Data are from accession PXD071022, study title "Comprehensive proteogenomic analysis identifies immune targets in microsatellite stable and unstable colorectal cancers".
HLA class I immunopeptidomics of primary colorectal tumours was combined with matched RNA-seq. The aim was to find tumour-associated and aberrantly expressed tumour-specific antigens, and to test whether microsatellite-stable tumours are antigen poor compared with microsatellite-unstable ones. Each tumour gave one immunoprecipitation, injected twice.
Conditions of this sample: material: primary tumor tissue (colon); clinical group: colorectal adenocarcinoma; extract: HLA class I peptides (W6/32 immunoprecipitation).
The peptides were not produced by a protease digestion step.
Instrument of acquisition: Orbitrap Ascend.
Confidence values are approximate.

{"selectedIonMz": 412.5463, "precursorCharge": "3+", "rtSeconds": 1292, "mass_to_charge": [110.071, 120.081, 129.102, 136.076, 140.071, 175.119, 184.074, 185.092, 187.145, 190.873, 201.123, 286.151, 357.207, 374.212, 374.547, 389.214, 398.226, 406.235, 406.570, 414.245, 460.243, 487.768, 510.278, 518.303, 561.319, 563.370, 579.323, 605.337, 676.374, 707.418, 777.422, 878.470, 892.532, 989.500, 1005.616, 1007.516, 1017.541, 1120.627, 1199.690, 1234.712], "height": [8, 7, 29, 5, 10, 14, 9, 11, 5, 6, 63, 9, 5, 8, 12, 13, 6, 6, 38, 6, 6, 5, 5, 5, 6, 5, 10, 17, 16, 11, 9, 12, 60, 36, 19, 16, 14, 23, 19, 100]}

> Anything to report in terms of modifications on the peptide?
No, none.

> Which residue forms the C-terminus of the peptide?
Arginine [R].

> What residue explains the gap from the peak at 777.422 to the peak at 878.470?
Taking the difference yields 101.048, in agreement with threonine (T), residue mass 101.048.

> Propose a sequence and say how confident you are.
DLETTASKTNR
P(correct): 99%
Next best: -

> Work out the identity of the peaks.
y1 = 175.12, y4 = 518.30, y5 = 605.34, y6 = 676.37, y7 = 777.42, y7(2+) = 389.21, y8 = 878.47, y9 = 1007.52, y9-H2O = 989.50, a2 = 201.12

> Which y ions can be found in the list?
y1, y4, y5, y6, y7, y8 and y9.

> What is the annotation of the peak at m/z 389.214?
What appears at m/z 389.214 is y7(2+), namely the last 7 residues (TASKTNR), charge 2+.